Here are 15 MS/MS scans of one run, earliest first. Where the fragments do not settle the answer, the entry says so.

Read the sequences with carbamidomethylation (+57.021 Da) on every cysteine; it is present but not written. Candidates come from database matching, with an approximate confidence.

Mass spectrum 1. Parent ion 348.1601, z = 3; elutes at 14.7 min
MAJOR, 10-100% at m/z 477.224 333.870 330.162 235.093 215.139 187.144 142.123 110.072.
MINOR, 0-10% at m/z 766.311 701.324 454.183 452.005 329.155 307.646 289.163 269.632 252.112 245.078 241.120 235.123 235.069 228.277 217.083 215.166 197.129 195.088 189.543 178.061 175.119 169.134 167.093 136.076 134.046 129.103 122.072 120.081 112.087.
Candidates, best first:
#1 GHFSHGMNR | almost certain
Stretches of unproven order: G6-M7
Annotation: imm(H) (110.072); y4 (477.224); b2 (195.088); a2 (167.093); y5^2 (307.646); imm(F) (120.081); y8^3 (329.155); y2 (289.163); y6 (701.324); y1 (175.119); imm(R-NH3) (112.087)

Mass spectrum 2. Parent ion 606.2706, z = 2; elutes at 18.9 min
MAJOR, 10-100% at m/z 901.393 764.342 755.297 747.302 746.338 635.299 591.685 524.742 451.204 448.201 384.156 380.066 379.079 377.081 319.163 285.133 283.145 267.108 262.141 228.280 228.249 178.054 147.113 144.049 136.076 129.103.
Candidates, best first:
#1 YFHESTQGDK | almost certain
Stretches of unproven order: S5-Q7
Annotation: y8^2 (451.204); imm(Y) (136.076); y7 (764.342); y8 (901.393); a2 (283.145); y6 (635.299); b3 (448.201); y1 (147.113); y3 (319.163); y1-H2O (129.103); int(FH) (285.133); y9^2 (524.742); int(HE) (267.108); b6-H2O (747.302); y2 (262.141); y7-H2O (746.338)

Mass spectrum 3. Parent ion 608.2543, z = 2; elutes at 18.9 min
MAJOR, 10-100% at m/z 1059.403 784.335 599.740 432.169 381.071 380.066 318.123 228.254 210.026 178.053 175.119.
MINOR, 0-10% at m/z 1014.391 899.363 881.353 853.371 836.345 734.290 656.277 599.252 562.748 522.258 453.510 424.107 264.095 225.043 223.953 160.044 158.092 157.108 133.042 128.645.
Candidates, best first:
#1 RCDQSSFCR | almost certain
Stretches of unproven order: none
Annotation: precursor-NH3^2 (599.740); b3 (432.169); y8 (1059.403); y1 (175.119); y6 (784.335); y2-NH3 (318.123); precursor-H2O^2 (599.252); y7 (899.363); b6 (734.290); y1-H2O (157.108); y1-NH3 (158.092); b7 (881.353); imm(C(cam)) (133.042); y5 (656.277)

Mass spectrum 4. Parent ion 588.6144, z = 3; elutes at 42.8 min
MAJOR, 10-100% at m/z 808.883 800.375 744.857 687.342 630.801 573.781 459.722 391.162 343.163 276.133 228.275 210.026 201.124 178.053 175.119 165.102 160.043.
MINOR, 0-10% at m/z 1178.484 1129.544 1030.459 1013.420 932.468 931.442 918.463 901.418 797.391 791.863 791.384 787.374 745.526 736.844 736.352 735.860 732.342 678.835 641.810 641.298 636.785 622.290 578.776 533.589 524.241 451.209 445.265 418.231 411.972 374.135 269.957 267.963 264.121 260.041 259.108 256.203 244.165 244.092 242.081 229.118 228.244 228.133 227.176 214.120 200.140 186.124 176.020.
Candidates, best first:
#1 FQDINVENTEENRR | almost certain
Protein match: Structure-specific endonuclease subunit SLX1 homolog (DBV15_02247, A0A4S2KTV7)
Stretches of unproven order: N8-E11, N12-R13
Annotation: y12^2 (744.857); y11^2 (687.342); y10^2 (630.801); y13-NH3^2 (800.375); y13^2 (808.883); b2 (276.133); y9^2 (573.781); y7^2 (459.722); y1 (175.119); b3 (391.162); int(DI-CO) (201.124); int(DIN) (343.163); y8^2 (524.241); y10-NH3^2 (622.290); y12-NH3^2 (736.352); b2-NH3 (259.108); int(NV-CO) (186.124); y8-NH3 (1030.459); int(QD) (244.092); y7-NH3 (901.418); int(NV) (214.120); int(DI) (229.118); int(IN) (228.133); y12-H2O^2 (735.860); int(IN-CO) (200.140); y6-NH3 (787.374); y11-NH3^2 (678.835); b3-NH3 (374.135); y3 (445.265); y7-NH3^2 (451.209)

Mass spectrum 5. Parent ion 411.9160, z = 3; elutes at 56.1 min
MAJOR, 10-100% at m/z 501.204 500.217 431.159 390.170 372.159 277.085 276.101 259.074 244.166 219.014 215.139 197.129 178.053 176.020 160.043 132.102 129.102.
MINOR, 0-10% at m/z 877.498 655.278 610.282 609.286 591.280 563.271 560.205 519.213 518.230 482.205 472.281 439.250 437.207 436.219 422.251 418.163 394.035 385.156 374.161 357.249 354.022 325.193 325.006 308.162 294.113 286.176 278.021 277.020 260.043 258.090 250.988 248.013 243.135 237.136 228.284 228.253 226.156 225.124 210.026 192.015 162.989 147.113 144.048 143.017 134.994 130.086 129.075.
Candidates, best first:
#1 GKVHLNIDLPK | highly likely
Stretches of unproven order: G1-H4, L5-N6
Annotation: y1-H2O (129.102); y2 (244.166); y1 (147.113); b8^2 (439.250); b4 (422.251); y2-H2O (226.156); y4 (472.281); b8 (877.498); b6^2 (325.193); y3 (357.249); y1-NH3 (130.086)

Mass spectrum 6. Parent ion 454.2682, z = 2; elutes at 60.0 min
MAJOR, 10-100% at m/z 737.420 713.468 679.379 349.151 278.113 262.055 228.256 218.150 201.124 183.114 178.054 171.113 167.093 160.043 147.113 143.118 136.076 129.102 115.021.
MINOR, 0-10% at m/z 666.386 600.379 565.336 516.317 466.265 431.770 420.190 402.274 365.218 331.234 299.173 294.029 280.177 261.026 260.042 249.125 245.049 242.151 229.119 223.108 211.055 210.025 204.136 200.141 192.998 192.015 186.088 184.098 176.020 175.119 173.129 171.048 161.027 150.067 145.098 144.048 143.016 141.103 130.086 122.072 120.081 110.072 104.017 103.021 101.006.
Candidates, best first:
#1 GLATVTFAK | almost certain
Protein match: Aminopeptidase (LOC112454034, A0A6J1PPG1)
Stretches of unproven order: G1-L2
Annotation: y2-NH3 (201.124); a2 (143.118); y2 (218.150); b2 (171.113); y1-H2O (129.102); y1 (147.113); y7 (737.420); imm(F) (120.081); y4 (466.265); y1-NH3 (130.086); y5 (565.336); y3 (365.218); y6 (666.386); y2-H2O (200.141); b3 (242.151)

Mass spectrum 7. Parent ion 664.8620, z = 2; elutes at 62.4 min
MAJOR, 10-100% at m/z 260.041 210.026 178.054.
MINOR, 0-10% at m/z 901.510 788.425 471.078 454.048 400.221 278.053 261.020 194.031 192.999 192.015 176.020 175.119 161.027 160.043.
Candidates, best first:
#1 AGEGLIGLQAGTNK | about even
Annotation: y8 (788.425); y9 (901.510)

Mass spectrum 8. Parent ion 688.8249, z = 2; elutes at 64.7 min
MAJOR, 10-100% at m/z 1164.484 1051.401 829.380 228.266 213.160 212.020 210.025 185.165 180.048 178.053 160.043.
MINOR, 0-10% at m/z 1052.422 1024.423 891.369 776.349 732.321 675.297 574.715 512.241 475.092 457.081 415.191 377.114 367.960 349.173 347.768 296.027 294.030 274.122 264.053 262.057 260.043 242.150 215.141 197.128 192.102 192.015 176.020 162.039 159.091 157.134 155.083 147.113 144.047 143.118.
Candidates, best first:
#1 LVLCDTYYSDK | almost certain
Stretches of unproven order: L1-V2, S9-D10
Annotation: a2 (185.165); b2 (213.160); y9 (1164.484); y8 (1051.401); y7 (891.369); y4 (512.241); y6 (776.349); y3 (349.173); y1 (147.113); int(CDT) (377.114); y5 (675.297)

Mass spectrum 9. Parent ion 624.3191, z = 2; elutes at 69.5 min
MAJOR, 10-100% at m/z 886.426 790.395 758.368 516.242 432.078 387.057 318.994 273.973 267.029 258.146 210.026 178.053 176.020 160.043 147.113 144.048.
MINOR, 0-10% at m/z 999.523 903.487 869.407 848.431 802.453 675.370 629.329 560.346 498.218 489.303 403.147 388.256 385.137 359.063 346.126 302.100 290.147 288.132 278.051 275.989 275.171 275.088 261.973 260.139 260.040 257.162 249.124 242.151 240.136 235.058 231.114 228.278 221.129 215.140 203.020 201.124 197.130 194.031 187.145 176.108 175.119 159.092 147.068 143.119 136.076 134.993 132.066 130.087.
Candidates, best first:
#1 FTIQEIPEDR | highly likely
Stretches of unproven order: F1-T2, P7-E8
Annotation: y4 (516.242); y6 (758.368); y7 (886.426); y5 (629.329); y1 (175.119); b2-H2O (231.114); b2 (249.124); y8 (999.523); a2 (221.129); y7-NH3 (869.407); y2 (290.147)

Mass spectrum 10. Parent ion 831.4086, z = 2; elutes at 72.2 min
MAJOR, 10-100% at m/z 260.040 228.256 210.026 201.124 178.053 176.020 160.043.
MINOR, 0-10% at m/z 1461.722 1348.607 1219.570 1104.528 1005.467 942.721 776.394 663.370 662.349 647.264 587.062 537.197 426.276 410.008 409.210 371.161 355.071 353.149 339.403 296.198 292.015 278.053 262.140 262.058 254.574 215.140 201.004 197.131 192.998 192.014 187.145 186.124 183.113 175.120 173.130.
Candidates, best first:
#1 VTIEDVNDNGPVFDK | almost certain
Stretches of unproven order: V1-T2, N7-D8, G10-V12, D14-K15
Annotation: b2 (201.124); y9 (1005.467); y3 (409.210); y12 (1348.607); y11 (1219.570); b3-H2O (296.198); y10 (1104.528); y6 (662.349); a2 (173.130); y2 (262.140); y7 (776.394); b2-H2O (183.113)

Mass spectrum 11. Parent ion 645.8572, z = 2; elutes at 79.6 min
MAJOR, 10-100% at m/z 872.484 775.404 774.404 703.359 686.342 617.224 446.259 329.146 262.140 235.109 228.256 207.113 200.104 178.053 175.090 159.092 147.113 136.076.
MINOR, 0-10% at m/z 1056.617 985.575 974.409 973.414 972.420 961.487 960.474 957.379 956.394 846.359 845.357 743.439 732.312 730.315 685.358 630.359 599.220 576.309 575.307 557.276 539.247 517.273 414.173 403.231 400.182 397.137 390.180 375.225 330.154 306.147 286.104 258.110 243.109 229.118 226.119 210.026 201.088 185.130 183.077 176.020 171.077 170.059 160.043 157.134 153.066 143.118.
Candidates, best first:
#1 AYAIELLNQGAK | almost certain
Stretches of unproven order: A1-Y2, Q9-A11
Annotation: y1 (147.113); b2 (235.109); a2 (207.113); imm(Y) (136.076); y8 (872.484); b3 (306.147); y6 (630.359); y7 (743.439); y5 (517.273); y10 (1056.617); y4 (403.231); y9 (985.575)

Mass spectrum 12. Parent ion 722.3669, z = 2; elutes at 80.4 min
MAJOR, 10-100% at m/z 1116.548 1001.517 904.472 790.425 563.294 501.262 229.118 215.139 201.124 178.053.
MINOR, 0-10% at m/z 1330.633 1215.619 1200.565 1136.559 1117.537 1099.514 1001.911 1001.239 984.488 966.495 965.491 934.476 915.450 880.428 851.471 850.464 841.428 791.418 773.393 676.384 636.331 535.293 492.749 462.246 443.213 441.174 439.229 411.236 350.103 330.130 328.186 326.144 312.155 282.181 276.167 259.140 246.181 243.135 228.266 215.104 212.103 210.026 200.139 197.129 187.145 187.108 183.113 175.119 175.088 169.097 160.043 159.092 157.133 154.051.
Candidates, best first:
#1 LDVDPNNITWTR | almost certain
Stretches of unproven order: none
Annotation: y8 (1001.517); b2 (229.118); y4 (563.294); y8^2 (501.262); y9 (1116.548); a2 (201.124); int(IT) (215.139); y7 (904.472); y6 (790.425); y1 (175.119); y5 (676.384); y3 (462.246); int(DV) (215.104); int(PNN) (326.144); b4 (443.213); int(DV-CO) (187.108); y10 (1215.619); y2 (276.167); y8-NH3 (984.488); int(DVD) (330.130); int(IT-H2O) (197.129); int(IT-CO) (187.145); int(PN) (212.103); y11 (1330.633); y8-NH3^2 (492.749); int(PNNI) (439.229); int(DPNN) (441.174); b3 (328.186); y9-NH3 (1099.514); y2-NH3 (259.140); y6-NH3 (773.393); int(VDP) (312.155); imm(W) (159.092)

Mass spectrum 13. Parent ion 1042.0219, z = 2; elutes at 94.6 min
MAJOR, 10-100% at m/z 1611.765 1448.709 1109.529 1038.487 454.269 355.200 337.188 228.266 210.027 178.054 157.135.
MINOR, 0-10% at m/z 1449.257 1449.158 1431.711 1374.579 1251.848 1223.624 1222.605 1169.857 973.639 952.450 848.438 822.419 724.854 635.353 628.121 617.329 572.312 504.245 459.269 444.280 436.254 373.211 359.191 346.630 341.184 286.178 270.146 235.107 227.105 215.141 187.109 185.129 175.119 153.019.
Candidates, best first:
#1 ALTSVYPELASEYAEGGIGR | almost certain
Stretches of unproven order: A1-L2, P7-E8, S11-E12, Y13-E15, G16-G19
Annotation: y14 (1448.709); y15 (1611.765); y10 (1038.487); b5-H2O (454.269); y11 (1109.529); a2 (157.135); b4-H2O (355.200); b2 (185.129); y5 (459.269); y8 (822.419); y12 (1222.605); b3 (286.178); b4 (373.211); y14^2 (724.854); y1 (175.119); int(PE) (227.105); int(SV) (187.109); b6-H2O (617.329); int(LT) (215.141); int(YA) (235.107)

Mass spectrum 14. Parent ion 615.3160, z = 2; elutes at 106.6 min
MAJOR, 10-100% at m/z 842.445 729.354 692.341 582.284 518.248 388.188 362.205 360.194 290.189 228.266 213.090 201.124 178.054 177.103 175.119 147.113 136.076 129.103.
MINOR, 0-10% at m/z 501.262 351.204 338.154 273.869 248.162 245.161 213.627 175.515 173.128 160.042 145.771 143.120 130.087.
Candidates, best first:
#1 (-17.03)-QYILFGYNTK | almost certain
Protein match: Venom dipeptidyl peptidase 4 (DBV15_05223, A0A4S2KLZ2)
Stretches of unproven order: Q1-I3, G6-Y7
Annotation: y6 (729.354); y5 (582.284); b3 (388.188); y1 (147.113); imm(Y) (136.076); y1-H2O (129.103); a3 (360.194); y7 (842.445); y3 (362.205); y1-NH3 (130.087); y2 (248.162)

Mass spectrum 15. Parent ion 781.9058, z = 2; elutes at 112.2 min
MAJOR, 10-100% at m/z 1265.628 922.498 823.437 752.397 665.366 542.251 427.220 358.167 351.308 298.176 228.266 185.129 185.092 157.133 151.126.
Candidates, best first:
#1 (+42.01)-AALEDVVASYQNLK | almost certain
Stretches of unproven order: A1-A2, Y10-K14
Annotation: b3 (298.176); y7 (823.437); y8 (922.498); b4 (427.220); y6 (752.397); y11 (1265.628); b5 (542.251); y5 (665.366); int(AL) (185.129); b2 (185.092); int(AL-CO) (157.133)

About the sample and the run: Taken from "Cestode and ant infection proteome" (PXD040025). The sample analysed here came from Temnothorax nylanderi. Proteolytic enzyme: trypsin. For these measurements the instrument was Q Exactive HF and fragmentation was done by HCD.